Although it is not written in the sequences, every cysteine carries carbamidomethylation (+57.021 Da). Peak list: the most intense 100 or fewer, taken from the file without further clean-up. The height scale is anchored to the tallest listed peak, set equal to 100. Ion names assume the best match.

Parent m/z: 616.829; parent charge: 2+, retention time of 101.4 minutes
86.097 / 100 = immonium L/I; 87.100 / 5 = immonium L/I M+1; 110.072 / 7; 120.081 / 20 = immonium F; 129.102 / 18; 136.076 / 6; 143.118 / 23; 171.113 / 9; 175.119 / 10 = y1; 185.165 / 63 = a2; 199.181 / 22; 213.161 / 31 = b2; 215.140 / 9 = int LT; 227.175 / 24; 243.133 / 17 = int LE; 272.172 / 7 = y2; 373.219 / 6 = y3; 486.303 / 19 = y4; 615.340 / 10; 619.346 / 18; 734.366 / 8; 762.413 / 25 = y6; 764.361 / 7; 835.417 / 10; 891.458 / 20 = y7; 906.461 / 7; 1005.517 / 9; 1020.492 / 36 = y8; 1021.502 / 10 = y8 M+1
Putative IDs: {"VLEEFELTPR": 0.99}
Mods: none; Explained intensity: 68%; Backbone bonds with an ion: 7 of 9; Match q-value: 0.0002; Protein: Piwi domain-containing protein (csr-1, H2KZD5); Taxon: Caenorhabditis elegans; Measured neutral mass: 1231.643 Da

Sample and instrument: The analysed material came from Caenorhabditis elegans. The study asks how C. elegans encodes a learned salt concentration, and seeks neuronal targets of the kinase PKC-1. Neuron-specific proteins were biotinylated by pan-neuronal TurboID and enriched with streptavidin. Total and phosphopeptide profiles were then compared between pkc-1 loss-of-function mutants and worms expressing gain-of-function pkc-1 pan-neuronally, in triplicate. Conditions of this sample: material: whole animals, neuronal proteins labelled by TurboID; genotype: pkc-1(nj3) loss of function; pan-neuronal TurboID; time: young adult; extract: streptavidin-enriched proteins, total peptides. Proteins were subjected to digestion with trypsin. MS/MS on Q Exactive HF, fragmentation by HCD.